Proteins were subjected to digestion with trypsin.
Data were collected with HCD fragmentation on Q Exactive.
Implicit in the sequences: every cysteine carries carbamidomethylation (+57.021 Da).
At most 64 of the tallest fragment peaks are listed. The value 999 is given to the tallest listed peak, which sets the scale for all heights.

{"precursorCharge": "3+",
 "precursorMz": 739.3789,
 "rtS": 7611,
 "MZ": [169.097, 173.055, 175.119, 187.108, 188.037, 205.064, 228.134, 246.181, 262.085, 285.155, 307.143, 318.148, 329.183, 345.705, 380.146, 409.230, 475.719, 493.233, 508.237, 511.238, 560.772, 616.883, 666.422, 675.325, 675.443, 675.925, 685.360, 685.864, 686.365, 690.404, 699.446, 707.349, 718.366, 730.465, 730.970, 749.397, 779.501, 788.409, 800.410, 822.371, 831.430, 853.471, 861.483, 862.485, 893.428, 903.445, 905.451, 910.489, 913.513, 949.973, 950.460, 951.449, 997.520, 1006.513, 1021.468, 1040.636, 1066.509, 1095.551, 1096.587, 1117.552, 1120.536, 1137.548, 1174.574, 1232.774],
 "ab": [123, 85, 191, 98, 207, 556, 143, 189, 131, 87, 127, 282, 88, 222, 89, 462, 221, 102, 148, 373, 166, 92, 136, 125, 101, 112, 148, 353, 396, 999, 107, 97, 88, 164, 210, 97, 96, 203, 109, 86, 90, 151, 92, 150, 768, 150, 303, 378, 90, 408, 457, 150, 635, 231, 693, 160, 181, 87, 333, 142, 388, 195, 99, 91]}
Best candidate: AGIHNDVDAGAVVSGYPAIPHR (confident)
Mods: none
Theoretical neutral mass: 2215.1134 Da
Mass error: +0.7 ppm
Bond coverage: 11 of 21
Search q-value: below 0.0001
Residues the ladder does not order: A1-V7, A9-G10, P17-I19, P20-H21
Labelled peaks:
| m/z | ion |
|---|---|
| 175.12 | y1 |
| 409.23 | y3 |
| 690.40 | y6 |
| 345.71 | y6(2+) |
| 853.47 | y7 |
| 910.49 | y8 |
| 997.52 | y9 |
| 1096.59 | y10 |
| 707.35 | b7 |
| 822.37 | b8 |
| 475.72 | b10(2+) |
| 1021.47 | b11 |
| 511.24 | b11(2+) |
| 1120.54 | b12 |
| 560.77 | b12(2+) |
| 169.10 | int PA |
| 187.11 | int VS |
| 228.13 | int GAV |